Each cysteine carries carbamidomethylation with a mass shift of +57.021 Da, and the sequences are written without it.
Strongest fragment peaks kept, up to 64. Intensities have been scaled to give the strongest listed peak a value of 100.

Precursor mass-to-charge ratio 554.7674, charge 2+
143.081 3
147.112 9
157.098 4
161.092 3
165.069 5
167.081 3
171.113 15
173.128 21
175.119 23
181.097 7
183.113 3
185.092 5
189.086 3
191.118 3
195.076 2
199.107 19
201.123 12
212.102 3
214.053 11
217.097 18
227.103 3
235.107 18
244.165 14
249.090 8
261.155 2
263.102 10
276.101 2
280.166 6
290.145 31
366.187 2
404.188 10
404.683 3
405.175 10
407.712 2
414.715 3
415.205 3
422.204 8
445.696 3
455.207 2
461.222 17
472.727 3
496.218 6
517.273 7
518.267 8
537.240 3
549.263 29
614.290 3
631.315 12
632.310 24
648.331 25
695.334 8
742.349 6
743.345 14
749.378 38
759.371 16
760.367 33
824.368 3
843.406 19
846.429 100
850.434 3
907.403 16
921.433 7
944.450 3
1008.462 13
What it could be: {"FDPTVSNSNK": 0.99}
Modifications: none; Molecular formula: C47H73N13O18; Intensity explained: 33%; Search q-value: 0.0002; Protein match: Clustered mitochondria protein homolog (clu-1, P34466); Taxon: Caenorhabditis elegans
What each peak is:
- 147.112: y1
- 235.107: a2
- 261.155: y2
- 263.102: b2
- 366.187: y7-H2O 2+
- 414.715: y8-H2O 2+
- 415.205: y8-NH3 2+
- 549.263: y5
- 648.331: y6
- 749.378: y7
- 846.429: y8

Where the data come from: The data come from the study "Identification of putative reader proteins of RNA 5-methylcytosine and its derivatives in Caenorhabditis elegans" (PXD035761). Source organism: Caenorhabditis elegans. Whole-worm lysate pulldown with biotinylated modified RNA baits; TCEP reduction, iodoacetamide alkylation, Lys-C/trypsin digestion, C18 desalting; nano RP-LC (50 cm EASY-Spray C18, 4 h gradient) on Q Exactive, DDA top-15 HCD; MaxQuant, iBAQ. Sample details: material: whole worm lysate, RNA bait pulldown; time: gravid adult; medium: NGM plates with E. coli HB101. Proteins were cut into peptides with trypsin. Data acquired on Q Exactive. Note that fragments of known charge are reported as if singly charged.